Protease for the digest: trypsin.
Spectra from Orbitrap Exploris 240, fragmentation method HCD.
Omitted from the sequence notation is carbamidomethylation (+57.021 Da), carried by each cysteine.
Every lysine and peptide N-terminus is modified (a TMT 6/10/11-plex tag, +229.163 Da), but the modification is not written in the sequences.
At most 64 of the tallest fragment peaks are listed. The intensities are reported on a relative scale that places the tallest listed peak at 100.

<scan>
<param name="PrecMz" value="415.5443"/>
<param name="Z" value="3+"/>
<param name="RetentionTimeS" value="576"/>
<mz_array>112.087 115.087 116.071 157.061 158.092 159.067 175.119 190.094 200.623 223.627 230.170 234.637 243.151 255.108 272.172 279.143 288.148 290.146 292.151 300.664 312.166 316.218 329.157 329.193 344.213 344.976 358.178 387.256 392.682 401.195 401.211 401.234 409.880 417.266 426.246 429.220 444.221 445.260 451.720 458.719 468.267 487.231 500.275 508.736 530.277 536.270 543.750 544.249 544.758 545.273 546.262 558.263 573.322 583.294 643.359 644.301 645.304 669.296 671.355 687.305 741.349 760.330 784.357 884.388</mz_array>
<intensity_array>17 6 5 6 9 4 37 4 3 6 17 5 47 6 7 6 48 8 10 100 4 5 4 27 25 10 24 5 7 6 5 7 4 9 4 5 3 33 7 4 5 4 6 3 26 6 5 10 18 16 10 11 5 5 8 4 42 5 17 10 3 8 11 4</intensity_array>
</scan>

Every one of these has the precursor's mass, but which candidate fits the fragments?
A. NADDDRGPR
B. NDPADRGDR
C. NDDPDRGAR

The answer is A. A count of matched b and y ions gives 12 for A, 3 for B and 3 for C.

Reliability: confident, 99%
Marked peaks: 300.664 = y_5²⁺; 243.151 = y_4²⁺; 645.304 = b_4; 175.119 = y_1; 329.193 = y_3; 530.277 = b_3; 344.213 = b_1; 358.178 = y_6²⁺; 230.170 = tag ion; 112.087 = R-NH3 immonium; 292.151 = y_5-NH3²⁺; 158.092 = y_1-NH3; 760.330 = b_5; 272.172 = y_2; 468.267 = y_4-NH3; 387.256 = a_2; 583.294 = y_5-NH3; 316.218 = a_1; 234.637 = y_4-NH3²⁺; 312.166 = y_3-NH3; 487.231 = b_7²⁺; 884.388 = y_8-NH3; 329.157 = internal DRG; 458.719 = b_6²⁺